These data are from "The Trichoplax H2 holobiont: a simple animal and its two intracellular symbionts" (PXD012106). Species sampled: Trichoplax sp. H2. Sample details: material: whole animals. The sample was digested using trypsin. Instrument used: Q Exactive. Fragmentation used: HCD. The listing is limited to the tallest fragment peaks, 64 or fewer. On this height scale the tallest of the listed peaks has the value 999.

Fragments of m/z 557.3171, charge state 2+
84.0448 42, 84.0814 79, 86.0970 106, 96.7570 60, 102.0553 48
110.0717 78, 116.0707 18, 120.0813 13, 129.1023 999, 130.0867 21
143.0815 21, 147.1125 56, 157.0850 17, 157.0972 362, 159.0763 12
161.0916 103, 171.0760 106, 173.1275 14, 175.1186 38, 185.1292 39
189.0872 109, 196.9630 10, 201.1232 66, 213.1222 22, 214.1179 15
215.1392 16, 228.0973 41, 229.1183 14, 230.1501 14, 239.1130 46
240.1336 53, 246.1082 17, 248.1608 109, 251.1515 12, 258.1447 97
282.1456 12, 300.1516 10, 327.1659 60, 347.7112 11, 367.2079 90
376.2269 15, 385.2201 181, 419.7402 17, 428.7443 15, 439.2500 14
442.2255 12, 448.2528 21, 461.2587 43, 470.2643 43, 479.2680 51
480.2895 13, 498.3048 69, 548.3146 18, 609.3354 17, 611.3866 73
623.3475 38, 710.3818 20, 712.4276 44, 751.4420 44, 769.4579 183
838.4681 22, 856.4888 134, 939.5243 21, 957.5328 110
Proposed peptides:
- GVTSGTLIHTK (0.99)
PTMs: none; Precursor mass error: +0.6 ppm; Share of listed intensity explained: 87%; Bonds covered: 9 of 10; Source protein: H15 domain-containing protein (TRIADDRAFT_53828, B3RQA0); Location: 74-84; Observed mass: 1112.620 Da; Order not fixed by the main ion series: G1-V2
Peaks accounted for:
84.0448 42 <?>, 84.0814 79 <imm(K-NH3)>, 86.0970 106 <imm(L/I)>, 96.7570 60 <?>, 102.0553 48 <?>
110.0717 78 <imm(H)>, 116.0707 18 <?>, 120.0813 13 <?>, 129.1023 999 <a2>, 130.0867 21 <y1-NH3>
143.0815 21 <?>, 147.1125 56 <y1>, 157.0850 17 <?>, 157.0972 362 <b2>, 159.0763 12 <internal GT>
161.0916 103 <internal TS-CO>, 171.0760 106 <internal TS-H2O>, 173.1275 14 <internal VT-CO>, 175.1186 38 <?>, 185.1292 39 <?>
189.0872 109 <internal TS>, 196.9630 10 <?>, 201.1232 66 <internal VT>, 213.1222 22 <?>, 214.1179 15 <?>
215.1392 16 <internal TL>, 228.0973 41 <internal TSG-H2O>, 229.1183 14 <?>, 230.1501 14 <a3>, 239.1130 46 <internal HT>
240.1336 53 <b3-H2O>, 246.1082 17 <internal TSG>, 248.1608 109 <y2>, 251.1515 12 <internal IH>, 258.1447 97 <b3>
282.1456 12 <?>, 300.1516 10 <?>, 327.1659 60 <b4-H2O>, 347.7112 11 <y6-H2O^2>, 367.2079 90 <y3-H2O>
376.2269 15 <y7-H2O^2>, 385.2201 181 <y3>, 419.7402 17 <y8-H2O^2>, 428.7443 15 <y8^2>, 439.2500 14 <?>
442.2255 12 <?>, 448.2528 21 <?>, 461.2587 43 <?>, 470.2643 43 <y9-H2O^2>, 479.2680 51 <y9^2>
480.2895 13 <y4-H2O>, 498.3048 69 <y4>, 548.3146 18 <prec-H2O^2>, 609.3354 17 <?>, 611.3866 73 <y5>
623.3475 38 <?>, 710.3818 20 <?>, 712.4276 44 <y6>, 751.4420 44 <y7-H2O>, 769.4579 183 <y7>
838.4681 22 <y8-H2O>, 856.4888 134 <y8>, 939.5243 21 <y9-H2O>, 957.5328 110 <y9>